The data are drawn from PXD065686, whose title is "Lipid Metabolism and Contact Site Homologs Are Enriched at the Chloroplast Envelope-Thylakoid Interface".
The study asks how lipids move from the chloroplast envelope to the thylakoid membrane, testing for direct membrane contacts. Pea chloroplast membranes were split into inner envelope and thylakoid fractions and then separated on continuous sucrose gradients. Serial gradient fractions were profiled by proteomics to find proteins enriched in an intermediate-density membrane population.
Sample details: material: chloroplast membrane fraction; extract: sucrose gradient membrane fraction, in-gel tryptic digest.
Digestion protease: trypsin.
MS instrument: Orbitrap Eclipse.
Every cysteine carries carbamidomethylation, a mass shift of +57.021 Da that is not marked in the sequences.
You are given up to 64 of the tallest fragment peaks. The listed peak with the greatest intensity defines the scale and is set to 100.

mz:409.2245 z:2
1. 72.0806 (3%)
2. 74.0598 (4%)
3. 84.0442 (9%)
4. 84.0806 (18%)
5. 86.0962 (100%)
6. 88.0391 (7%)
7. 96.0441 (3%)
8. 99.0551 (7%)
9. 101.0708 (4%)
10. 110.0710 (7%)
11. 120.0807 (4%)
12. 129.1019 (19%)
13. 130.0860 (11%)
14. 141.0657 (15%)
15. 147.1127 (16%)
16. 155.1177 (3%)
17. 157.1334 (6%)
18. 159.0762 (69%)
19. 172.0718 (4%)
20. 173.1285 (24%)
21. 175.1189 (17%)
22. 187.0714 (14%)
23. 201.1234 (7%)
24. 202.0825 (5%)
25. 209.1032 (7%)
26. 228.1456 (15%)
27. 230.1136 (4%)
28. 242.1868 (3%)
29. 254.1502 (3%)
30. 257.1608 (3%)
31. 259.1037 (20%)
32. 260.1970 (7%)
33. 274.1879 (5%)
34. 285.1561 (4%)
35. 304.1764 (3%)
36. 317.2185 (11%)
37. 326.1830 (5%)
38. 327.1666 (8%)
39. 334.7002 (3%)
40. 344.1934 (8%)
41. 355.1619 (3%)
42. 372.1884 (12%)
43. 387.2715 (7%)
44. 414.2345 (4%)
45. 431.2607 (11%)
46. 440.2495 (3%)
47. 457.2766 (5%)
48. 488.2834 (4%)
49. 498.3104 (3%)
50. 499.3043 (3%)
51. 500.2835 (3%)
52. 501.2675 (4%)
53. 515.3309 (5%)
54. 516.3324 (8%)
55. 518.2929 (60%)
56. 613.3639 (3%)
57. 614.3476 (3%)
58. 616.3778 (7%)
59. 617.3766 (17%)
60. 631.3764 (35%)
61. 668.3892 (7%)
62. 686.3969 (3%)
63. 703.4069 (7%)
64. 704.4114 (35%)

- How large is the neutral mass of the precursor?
  The calculation (m/z − 1.00728) × 2 returns 816.434 Da.

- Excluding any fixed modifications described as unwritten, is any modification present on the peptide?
  No reportable modification.

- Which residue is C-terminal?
  The residue is lysine (K).

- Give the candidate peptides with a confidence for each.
  DALSNGLK
Est. probability: 0.99

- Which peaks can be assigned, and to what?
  {"147.11": "y1", "260.20": "y2", "317.22": "y3", "431.26": "y4", "518.29": "y5", "631.38": "y6", "187.07": "b2", "129.10": "y1-H2O", "130.09": "y1-NH3", "242.19": "y2-H2O", "414.23": "y4-NH3", "500.28": "y5-H2O", "501.27": "y5-NH3", "613.36": "y6-H2O", "614.35": "y6-NH3", "88.04": "a1", "159.08": "a2", "172.07": "int. NG", "202.08": "int. SN", "259.10": "int. SNG", "285.16": "int. NGL", "372.19": "int. LSNG", "84.08": "K-NH3 immonium", "86.10": "L/I immonium"}
Probably co-isolated: LSTQVIR, 2+, precursor 408.75. Ions: y1 175.12, b2 201.12, y3 387.27, y4 515.33, y5 616.38, y6 703.41